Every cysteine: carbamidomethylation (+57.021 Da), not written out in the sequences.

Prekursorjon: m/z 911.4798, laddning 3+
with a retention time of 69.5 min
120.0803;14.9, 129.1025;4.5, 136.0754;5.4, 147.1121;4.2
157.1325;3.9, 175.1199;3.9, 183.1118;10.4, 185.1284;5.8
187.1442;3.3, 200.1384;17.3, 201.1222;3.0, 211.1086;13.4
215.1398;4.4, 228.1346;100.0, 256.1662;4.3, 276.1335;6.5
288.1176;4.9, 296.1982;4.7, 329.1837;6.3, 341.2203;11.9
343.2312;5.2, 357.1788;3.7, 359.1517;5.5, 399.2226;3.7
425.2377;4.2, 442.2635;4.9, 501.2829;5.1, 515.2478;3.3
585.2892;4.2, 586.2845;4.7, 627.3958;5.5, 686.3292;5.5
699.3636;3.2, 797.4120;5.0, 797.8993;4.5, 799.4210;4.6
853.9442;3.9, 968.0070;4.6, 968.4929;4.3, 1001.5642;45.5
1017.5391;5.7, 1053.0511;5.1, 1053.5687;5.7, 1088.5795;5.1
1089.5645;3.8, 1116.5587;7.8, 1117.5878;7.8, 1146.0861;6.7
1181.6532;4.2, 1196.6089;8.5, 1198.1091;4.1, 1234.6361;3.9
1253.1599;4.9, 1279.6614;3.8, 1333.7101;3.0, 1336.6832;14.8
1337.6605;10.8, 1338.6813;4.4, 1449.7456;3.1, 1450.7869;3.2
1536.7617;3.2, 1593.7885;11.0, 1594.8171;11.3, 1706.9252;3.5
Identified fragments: 147.1121 y1, 343.2312 y3, 627.3958 y6, 1001.5642 y9, 501.2829 y9^2, 1116.5587 y10, 1279.6614 y11, 1336.6832 y12, 1449.7456 y13, 1536.7617 y14, 1593.7885 y15, 797.4120 y15^2, 853.9442 y16^2, 968.0070 y18^2, 1017.5391 y19^2, 1053.0511 y20^2, 1088.5795 y21^2, 1146.0861 y22^2, 1196.6089 y23^2, 1253.1599 y24^2, 228.1346 b2, 341.2203 b3, 442.2635 b4, 699.3636 b7, 129.1025 y1-18, 211.1086 b2-17, 425.2377 b4-17, 200.1384 a2, 183.1118 SL-18 internal, 187.1442 IT-28 internal, 201.1222 SL internal, 215.1398 IT internal, 288.1176 TDA internal, 329.1837 NIT internal, 357.1788 DAAV internal, 399.2226 AVDL internal, 136.0754 Y immonium
Hits:
1) INITDAAVDLLGSLGYDPNYGARPVK 99%
Mods: none; Calculated mass: 2731.4181 Da; Error: -0.2 ppm; Explained intensity: 71%; Bonds covered: 18 of 25; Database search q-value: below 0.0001; Stretches of unproven order: I1-N2, D9-L10, P18-Y20, G21-R23, P24-V25

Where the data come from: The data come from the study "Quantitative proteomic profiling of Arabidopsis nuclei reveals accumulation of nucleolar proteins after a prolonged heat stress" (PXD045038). The sample analysed here came from Arabidopsis thaliana. Sample conditions: strain: Col-0; material: seedling nuclei; time: 15-day-old seedlings; medium: MS medium with 1% sucrose; extract: nuclear protein extract. Proteins were cut into peptides with trypsin. The measurements were made on Q Exactive Plus.